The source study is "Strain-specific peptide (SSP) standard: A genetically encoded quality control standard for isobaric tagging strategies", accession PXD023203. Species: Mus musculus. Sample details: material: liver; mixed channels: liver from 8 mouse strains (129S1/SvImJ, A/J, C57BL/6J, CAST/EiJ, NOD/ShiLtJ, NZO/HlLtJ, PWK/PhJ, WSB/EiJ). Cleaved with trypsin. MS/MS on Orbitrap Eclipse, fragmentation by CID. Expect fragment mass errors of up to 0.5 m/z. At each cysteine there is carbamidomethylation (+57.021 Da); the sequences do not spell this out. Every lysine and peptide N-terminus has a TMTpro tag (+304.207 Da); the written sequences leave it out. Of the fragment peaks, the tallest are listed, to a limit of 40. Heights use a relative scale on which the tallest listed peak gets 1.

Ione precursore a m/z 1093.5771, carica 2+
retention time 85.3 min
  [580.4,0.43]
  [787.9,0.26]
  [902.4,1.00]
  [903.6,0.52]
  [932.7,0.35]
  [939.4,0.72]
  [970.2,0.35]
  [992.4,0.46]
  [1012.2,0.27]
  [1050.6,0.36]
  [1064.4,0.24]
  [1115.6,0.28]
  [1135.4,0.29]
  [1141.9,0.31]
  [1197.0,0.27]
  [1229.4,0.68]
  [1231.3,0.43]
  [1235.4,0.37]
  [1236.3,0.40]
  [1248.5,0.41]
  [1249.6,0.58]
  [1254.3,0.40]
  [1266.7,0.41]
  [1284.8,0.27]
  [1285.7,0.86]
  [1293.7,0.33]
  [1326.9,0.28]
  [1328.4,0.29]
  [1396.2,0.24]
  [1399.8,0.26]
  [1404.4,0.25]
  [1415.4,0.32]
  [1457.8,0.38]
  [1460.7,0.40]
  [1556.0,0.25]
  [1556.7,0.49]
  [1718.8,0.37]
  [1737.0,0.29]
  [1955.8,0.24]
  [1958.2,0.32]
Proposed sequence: YYVGDTEDVLFEK (prob. 0.95)
PTMs: only the fixed ones | Molecular formula: C89[13C]14H154N16[15N]4O31 | Precursor error: -2.0 ppm | Matched intensity: 27% | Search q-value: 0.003 | Protein: 3-hydroxyanthranilate 3,4-dioxygenase (Haao, Q78JT3) | Position in protein: 118-130 | Taxon: Mus musculus | Observed mass: 2185.140 Da | Residues the ladder does not order: V3-G4, T6-D8, V9-F11, E12-K13
Fragment assignments: 902.4 -> b5, 939.4 -> y5, 1229.4 -> b8-18, 580.4 -> y2, 1718.8 -> y12, 1328.4 -> b9-18, 1284.8 -> y8, 1399.8 -> y9, 1556.0 -> y11